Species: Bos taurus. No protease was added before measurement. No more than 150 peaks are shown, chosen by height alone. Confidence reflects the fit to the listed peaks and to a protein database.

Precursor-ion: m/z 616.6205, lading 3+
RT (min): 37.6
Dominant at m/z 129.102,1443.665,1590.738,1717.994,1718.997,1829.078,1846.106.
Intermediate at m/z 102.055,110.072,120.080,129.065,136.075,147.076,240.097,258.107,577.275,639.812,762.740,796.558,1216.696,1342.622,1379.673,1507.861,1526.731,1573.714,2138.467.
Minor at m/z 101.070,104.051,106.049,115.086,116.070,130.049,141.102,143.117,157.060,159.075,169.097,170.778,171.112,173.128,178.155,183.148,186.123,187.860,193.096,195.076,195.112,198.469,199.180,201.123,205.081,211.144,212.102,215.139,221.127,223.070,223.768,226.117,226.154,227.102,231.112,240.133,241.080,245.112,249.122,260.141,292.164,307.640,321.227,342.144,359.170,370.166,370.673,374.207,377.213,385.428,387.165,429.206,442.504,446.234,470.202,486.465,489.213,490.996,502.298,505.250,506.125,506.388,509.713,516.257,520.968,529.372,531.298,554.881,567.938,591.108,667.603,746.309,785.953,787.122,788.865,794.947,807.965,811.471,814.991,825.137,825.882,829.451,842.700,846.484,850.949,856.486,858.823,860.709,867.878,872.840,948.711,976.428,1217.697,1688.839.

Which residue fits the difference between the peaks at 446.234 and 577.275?
Taking the difference yields 131.041, in agreement with methionine (M), residue mass 131.040.

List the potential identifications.
EQFTAM[Oxidation]RDLYMKNGQ
ID confidence: very strong, 98%

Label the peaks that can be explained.
101.070 is immonium Q | 102.055 is a1 | 104.051 is immonium M | 120.080 is immonium F | 129.065 is y1-H2O | 130.049 is y1-NH3 | 136.075 is immonium Y | 147.076 is y1 | 240.097 is b2-H2O | 241.080 is b2-NH3 | 258.107 is b2 | 370.673 is y6^2 | 387.165 is b3-H2O | 429.206 is y4-NH3 | 446.234 is y4 | 489.213 is b8-H2O^2 | 577.275 is y5 | 1342.622 is y11 | 1379.673 is y12-CH4SO | 1443.665 is y12 | 1526.731 is y13-CH4SO | 1573.714 is y13-NH3 | 1590.738 is y13

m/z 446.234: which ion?
The peak at m/z 446.234 comes from y4, that is, the last 4 residues (KNGQ), charge 1+.